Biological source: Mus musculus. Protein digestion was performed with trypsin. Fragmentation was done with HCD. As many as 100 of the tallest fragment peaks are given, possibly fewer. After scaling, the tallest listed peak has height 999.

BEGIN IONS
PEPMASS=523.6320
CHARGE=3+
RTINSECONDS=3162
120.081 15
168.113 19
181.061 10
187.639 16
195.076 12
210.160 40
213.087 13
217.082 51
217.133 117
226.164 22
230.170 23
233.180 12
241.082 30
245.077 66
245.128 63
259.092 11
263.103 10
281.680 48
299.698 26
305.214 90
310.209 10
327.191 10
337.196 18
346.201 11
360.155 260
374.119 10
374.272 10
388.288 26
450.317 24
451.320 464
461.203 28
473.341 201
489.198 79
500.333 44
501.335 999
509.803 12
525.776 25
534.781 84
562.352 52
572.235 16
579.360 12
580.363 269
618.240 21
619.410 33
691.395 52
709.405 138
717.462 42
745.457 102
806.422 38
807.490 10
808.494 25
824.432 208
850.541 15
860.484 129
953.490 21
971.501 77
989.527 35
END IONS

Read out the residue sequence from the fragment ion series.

Precursor (3+) at m/z 523.6320: neutral mass 1567.874 Da.

From a start of water plus a proton (19.018), the y ions read from the C-terminal end:
y1 451.320: +432.302 = K(+304.21)
y2 580.363: +129.043 = E
y3 709.405: +129.042 = E
y4 824.432: +115.027 = D
y5 971.501: +147.069 = F
Gap from the last y ion to MH+: 597.38 = a mass that would fit H + R, after taking off the terminal +304.21

b series | from N-terminus | start H+ (1.007):
b2 501.335: +500.328 = a mass that would fit P + V, after taking off the terminal +304.21
b4 745.457: +244.122 = a mass that would fit F + P, or L/I + M
b5 860.484: +115.027 = D
b6 989.527: +129.043 = E
Step from the last b ion to MH+ less water: 561.34 = a mass that would fit E + K(+304.21)

Across the two ladders, b 501.335 to the complement of y 971.501: 97.05 = P

Reading, N- to C-terminus: {500.328}PFDEEK(tmtpro) (unresolved stretches are given as masses).

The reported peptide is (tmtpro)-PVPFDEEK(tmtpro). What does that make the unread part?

- (tmtpro)-PV: calculated 500.328, observed 500.328
Whole peptide: calculated 1567.874 Da, measured 1567.874.

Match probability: 99%
Assigned peaks: [(120.081, "F immonium"), (217.082, "int. DE-CO"), (217.133, "int. PF-CO"), (226.164, "y1²⁺"), (241.082, "int. EE-H2O"), (245.077, "int. DE"), (245.128, "int. PF"), (259.092, "int. EE"), (263.103, "int. FD"), (281.680, "y2-H2O²⁺"), (305.214, "cleaved tag"), (346.201, "y3-H2O²⁺"), (360.155, "int. PFD"), (374.119, "int. DEE"), (374.272, "a1"), (451.320, "y1"), (473.341, "a2"), (489.198, "int. PFDE"), (501.335, "b2"), (525.776, "y6-H2O²⁺"), (534.781, "y6²⁺"), (562.352, "y2-H2O"), (580.363, "y2"), (618.240, "int. PFDEE"), (691.395, "y3-H2O"), (709.405, "y3"), (717.462, "a4"), (745.457, "b4"), (806.422, "y4-H2O"), (824.432, "y4"), (860.484, "b5"), (953.490, "y5-H2O"), (971.501, "y5"), (989.527, "b6")]